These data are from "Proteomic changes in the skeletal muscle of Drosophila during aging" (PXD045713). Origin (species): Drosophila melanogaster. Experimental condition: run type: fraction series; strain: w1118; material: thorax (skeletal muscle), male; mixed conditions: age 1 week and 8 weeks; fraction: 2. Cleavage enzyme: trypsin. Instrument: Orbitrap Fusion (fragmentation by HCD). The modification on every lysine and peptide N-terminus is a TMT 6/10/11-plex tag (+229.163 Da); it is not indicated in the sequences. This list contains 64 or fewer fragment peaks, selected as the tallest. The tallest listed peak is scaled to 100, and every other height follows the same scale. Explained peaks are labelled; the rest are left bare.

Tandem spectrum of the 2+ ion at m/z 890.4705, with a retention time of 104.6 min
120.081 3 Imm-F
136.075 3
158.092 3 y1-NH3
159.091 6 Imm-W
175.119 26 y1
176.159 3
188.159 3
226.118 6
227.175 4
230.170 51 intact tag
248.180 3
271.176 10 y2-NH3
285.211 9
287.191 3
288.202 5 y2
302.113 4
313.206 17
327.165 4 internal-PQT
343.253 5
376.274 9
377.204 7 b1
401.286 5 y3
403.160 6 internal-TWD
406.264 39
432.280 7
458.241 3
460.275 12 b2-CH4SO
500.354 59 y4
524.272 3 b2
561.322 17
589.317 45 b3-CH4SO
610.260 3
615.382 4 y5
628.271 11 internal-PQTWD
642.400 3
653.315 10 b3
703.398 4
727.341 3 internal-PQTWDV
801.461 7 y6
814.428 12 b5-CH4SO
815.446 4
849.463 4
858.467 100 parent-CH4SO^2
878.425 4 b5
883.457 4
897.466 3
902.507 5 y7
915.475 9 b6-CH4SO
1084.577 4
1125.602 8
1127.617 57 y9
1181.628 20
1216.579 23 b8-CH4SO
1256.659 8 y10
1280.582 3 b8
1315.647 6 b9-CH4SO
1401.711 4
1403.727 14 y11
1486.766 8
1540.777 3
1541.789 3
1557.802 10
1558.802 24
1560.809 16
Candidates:
- M(+15.99)FEPQTWDVIIR 99%
Mods: oxidation on M1
Chemical formula: C79[13C]4H127N18[15N]O22S
Theoretical neutral mass: 1778.9228 Da
From protein: GH09980p (pot, Q9VYS2)